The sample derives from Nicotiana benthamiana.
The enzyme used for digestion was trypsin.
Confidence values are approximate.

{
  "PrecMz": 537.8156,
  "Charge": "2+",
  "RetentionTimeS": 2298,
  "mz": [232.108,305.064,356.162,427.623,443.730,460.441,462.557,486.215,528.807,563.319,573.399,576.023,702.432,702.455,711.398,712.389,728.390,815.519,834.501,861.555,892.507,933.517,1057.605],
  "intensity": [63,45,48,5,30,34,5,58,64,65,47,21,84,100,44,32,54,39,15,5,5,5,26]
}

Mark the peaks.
{"y5": 573.40, "y6 +E": 702.43, "y7 +L": 815.52, "b6": 728.39, "b3-NH3": 356.16, "a2": 232.11, "precursor-H2O++": 528.81}

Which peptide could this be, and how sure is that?
1. QMLELLLSK	0.99

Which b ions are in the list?
b6.

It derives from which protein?
Uncharacterized protein LOC104219443 (LOC104219443, A0A1U7VU12, Nicotiana sylvestris), residues 1519 to 1527; the same sequence is also encoded elsewhere (other genes: 2).